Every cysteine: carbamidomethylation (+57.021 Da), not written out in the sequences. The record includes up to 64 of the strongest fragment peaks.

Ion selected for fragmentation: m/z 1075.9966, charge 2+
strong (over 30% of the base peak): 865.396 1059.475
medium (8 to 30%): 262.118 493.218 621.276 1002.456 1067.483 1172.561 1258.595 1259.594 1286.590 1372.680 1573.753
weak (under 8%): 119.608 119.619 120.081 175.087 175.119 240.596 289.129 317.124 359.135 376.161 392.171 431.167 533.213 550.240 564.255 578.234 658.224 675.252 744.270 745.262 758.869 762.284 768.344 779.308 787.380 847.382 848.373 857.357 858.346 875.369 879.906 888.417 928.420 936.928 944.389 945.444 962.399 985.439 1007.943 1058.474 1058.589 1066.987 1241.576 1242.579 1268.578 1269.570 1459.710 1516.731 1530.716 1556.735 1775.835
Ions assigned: [(175.12, "y1"), (392.17, "y3"), (493.22, "y4"), (564.26, "y5"), (621.28, "y6"), (768.34, "y7"), (865.40, "y8"), (1002.46, "y9"), (1059.48, "y10"), (1172.56, "y11"), (1259.59, "y12"), (1372.68, "y13"), (1459.71, "y14"), (1516.73, "y15"), (758.87, "y15^2"), (1573.75, "y16"), (787.38, "y16^2"), (1775.84, "y17"), (888.42, "y17^2"), (945.44, "y18^2"), (262.12, "b2"), (376.16, "b3"), (578.23, "b4"), (779.31, "b7"), (1286.59, "b12"), (1530.72, "b14"), (847.38, "y8-H2O"), (848.37, "y8-NH3"), (985.44, "y9-NH3"), (1241.58, "y12-H2O"), (1556.74, "y16-NH3"), (879.91, "y17-NH3^2"), (936.93, "y18-NH3^2"), (359.14, "b3-NH3"), (675.25, "b6-NH3"), (762.28, "b7-NH3"), (875.37, "b8-NH3"), (962.40, "b9-NH3"), (1268.58, "b12-H2O"), (1269.57, "b12-NH3"), (550.24, "a4"), (1258.60, "a12"), (1066.99, "p-H2O^2"), (1067.48, "p-NH3^2"), (289.13, "internal-NW(+15.99)-CO"), (317.12, "internal-NW(+15.99)"), (431.17, "internal-NNW(+15.99)"), (120.08, "Imm-F"), (1242.58, "y12-H2O iso1")]
Top candidate: FNNW(+15.99)GGSLSLGHPFGATGCR
Match probability: 0.90
Next best: none in contention
PTMs: oxidation on W4 | Theoretical neutral mass: 2149.9752 Da | Precursor mass error: +1.6 ppm | Protein's organism: Homo sapiens | Neutral mass: 2149.979 Da | Residues the ladder does not order: F1-N2, G18-C19

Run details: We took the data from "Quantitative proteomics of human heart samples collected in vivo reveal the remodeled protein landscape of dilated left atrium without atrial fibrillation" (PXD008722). The sample under study is from Homo sapiens. Experimental condition: material: right atrium biopsy; clinical group: mitral valve regurgitation; fraction: 6. enzyme=trypsin. Which instrument and fragmentation? Q Exactive and HCD.